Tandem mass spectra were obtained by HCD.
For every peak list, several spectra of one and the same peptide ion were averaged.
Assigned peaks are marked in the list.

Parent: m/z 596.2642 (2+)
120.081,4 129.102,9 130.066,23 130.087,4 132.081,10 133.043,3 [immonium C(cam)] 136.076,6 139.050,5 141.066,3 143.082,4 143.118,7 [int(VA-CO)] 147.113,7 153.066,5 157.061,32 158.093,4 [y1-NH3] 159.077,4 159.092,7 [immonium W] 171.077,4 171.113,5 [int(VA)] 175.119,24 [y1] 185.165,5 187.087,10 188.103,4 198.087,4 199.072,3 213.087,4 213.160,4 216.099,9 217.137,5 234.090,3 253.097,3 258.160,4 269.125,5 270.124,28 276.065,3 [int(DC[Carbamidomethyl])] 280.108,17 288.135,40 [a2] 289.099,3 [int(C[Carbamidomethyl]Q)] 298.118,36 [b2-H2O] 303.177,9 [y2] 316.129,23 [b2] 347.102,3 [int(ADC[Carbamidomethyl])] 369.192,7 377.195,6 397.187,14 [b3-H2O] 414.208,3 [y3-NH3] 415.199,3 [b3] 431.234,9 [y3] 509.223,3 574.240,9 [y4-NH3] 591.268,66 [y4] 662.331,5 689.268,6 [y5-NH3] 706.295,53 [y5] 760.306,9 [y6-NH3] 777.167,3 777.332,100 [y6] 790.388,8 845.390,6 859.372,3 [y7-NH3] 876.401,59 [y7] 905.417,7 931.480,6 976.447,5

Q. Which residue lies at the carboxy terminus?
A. Arginine (R)

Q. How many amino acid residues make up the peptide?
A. 9 residues.

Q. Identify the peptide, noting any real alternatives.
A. EWVADC[Carbamidomethyl]QQR, probability 0.99